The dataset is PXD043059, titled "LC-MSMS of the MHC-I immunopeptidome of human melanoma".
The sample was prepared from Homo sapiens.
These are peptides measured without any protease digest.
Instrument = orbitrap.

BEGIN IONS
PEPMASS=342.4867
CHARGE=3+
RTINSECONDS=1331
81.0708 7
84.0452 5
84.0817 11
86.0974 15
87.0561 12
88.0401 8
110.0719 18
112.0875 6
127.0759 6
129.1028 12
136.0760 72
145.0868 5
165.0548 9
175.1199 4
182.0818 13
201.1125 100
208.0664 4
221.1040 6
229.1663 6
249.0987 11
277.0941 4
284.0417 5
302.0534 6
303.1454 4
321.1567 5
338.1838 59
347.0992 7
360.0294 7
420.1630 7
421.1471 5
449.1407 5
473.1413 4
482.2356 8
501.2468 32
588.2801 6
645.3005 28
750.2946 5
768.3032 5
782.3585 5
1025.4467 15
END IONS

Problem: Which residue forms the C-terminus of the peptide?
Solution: Y, that is, tyrosine.

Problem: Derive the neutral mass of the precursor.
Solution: The m/z less the proton mass (1.00728), all multiplied by 3, is 1024.438 Da.

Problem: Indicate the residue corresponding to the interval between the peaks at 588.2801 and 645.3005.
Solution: That is a gap of 57.0204, so it matches glycine (G) (residue mass 57.0215).

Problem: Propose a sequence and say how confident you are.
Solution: NEHGSYRY, secure, 99%

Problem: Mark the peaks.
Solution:
84.0452 → E-H2O immonium
87.0561 → a1
110.0719 → H immonium
112.0875 → R-NH3 immonium
136.0760 → Y immonium
182.0818 → y1
321.1567 → y2-NH3
338.1838 → y2
420.1630 → b4-H2O
421.1471 → b4-NH3
501.2468 → y3
588.2801 → y4
645.3005 → y5
782.3585 → y6
1025.4467 → precursor

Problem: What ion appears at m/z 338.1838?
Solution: Identity of m/z 338.1838: y2 - the last 2 residues (RY), charge 1+.